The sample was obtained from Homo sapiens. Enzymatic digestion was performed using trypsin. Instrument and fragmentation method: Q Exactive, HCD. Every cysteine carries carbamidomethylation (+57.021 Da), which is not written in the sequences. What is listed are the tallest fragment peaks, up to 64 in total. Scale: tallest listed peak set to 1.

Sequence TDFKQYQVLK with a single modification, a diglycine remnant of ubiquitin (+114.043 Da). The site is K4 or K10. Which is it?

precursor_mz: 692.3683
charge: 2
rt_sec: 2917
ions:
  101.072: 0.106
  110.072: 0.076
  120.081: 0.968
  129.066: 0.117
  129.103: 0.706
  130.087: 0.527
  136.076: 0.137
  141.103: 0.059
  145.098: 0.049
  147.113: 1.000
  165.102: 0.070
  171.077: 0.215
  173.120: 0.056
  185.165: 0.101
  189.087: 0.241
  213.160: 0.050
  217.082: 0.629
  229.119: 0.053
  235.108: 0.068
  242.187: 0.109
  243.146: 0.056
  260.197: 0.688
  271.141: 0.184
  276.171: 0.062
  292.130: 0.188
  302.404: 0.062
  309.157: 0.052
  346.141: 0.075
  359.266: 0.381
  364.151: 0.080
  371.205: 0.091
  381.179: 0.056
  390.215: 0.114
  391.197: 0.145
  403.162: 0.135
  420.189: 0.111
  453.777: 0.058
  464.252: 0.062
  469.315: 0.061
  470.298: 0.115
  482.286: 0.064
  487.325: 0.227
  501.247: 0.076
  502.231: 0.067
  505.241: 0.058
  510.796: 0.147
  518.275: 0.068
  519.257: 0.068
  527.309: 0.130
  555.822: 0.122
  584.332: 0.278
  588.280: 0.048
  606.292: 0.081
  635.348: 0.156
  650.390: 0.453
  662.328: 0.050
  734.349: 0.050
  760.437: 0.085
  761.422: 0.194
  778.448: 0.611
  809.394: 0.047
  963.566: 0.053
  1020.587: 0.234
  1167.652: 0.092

Looking at y1 at 147.113, y2 at 260.197 and y6 at 778.448, the match is with K4, not with K10. The site of modification is K4; the peptide is TDFK[+114.0429]QYQVLK.

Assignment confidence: secure, 99%
Peak labels: y1 = 147.113, imm(F) = 120.081, y1-H2O = 129.103, y2 = 260.197, b2 = 217.082, y6 = 778.448, y1-NH3 = 130.087, y5 = 650.390, y3 = 359.266, y8++ = 584.332, a2 = 189.087, y7 = 1020.587, y4 = 487.325, y6-NH3 = 761.422, QY internal = 292.130, y7++ = 510.796, YQV internal = 391.197, imm(Y) = 136.076, y4-NH3 = 470.298, FK[+114.0429] internal = 390.215, QYQ internal = 420.189, y2-H2O = 242.187, imm(Q) = 101.072, VL-CO internal = 185.165, y8 = 1167.652, K[+114.0429]Q internal = 371.205, b4 = 606.292, b3 = 364.151, b3-H2O = 346.141, FK[+114.0429]Q internal = 518.275, QYQV internal = 519.257, y4-H2O = 469.315, DFK[+114.0429] internal = 505.241, VL internal = 213.160, K[+114.0429]QYQ internal = 662.328, b5 = 734.349, b4-H2O = 588.280